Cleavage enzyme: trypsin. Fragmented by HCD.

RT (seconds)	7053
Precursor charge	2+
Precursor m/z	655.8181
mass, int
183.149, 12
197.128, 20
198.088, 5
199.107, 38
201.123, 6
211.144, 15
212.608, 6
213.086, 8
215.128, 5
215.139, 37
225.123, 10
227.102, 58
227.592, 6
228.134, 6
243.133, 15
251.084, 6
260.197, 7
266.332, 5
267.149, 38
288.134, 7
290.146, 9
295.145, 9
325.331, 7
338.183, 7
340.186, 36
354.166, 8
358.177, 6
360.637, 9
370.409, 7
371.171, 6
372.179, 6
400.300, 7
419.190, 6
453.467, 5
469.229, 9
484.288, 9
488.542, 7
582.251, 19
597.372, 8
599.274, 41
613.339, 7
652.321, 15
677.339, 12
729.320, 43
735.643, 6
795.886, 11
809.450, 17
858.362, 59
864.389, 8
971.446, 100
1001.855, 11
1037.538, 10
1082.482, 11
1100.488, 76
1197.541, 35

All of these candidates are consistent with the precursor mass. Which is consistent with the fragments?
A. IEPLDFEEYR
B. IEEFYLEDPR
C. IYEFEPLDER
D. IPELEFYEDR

D, sequence IPELEFYEDR. Count of matched b and y ions: 8 for A, 4 for B, 3 for C and 11 for D.

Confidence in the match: 99%
Ions assigned: 290.146 (y2), 419.190 (y3), 582.251 (y4), 729.320 (y5), 858.362 (y6), 971.446 (y7), 1100.488 (y8), 1197.541 (y9), 599.274 (y9^2), 211.144 (b2), 340.186 (b3), 1082.482 (y8-H2O), 183.149 (a2), 199.107 (internal-PE-CO), 215.139 (internal-EL-CO), 225.123 (internal-EL-H2O), 227.102 (internal-PE), 243.133 (internal-EL), 354.166 (internal-ELE-H2O), 372.179 (internal-ELE), 469.229 (internal-PELE)